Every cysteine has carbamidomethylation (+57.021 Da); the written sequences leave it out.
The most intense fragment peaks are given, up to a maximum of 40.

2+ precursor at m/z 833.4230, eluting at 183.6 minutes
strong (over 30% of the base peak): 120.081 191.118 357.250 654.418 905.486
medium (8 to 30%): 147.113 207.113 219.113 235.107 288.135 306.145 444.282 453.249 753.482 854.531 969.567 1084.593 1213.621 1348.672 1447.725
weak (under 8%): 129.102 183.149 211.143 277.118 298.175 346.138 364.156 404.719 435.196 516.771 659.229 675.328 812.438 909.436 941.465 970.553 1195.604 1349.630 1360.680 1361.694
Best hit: AFSFEDDTVPLSPLK (0.99)
Elemental formula: C77H116N16O25; Calculated mass: 1664.8298 Da; Matched intensity: 81%; Backbone bonds with an ion: 11 of 14; Source protein: Gamma-adducin (ADD3, Q9UEY8); Protein's organism: Homo sapiens; Order taken from the database: A1-F2, P10-L11, P13-L14
Ion assignments: Imm-F 120.081; y1-H2O+ 129.102; y1+ 147.113; int PL-CO 183.149; a2+ 191.118; int FS-CO 207.113; int PL 211.143; b2+ 219.113; int FS 235.107; int FE 277.118; b3-H2O+ 288.135; int TVP 298.175; b3+ 306.145; y3+ 357.250; b4-H2O+ 435.196; y4+ 444.282; y6+ 654.418; y7+ 753.482; y8+ 854.531; y9+ 969.567; y10+ 1084.593; y11-H2O+ 1195.604; y11+ 1213.621; y12+ 1360.680; y12+ 13C 1361.694; y13+ 1447.725

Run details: The analysed material came from Homo sapiens. The sample: material: colorectal tissue, microdissected cells (FFPE); clinical group: cancer. Dissociation method: HCD.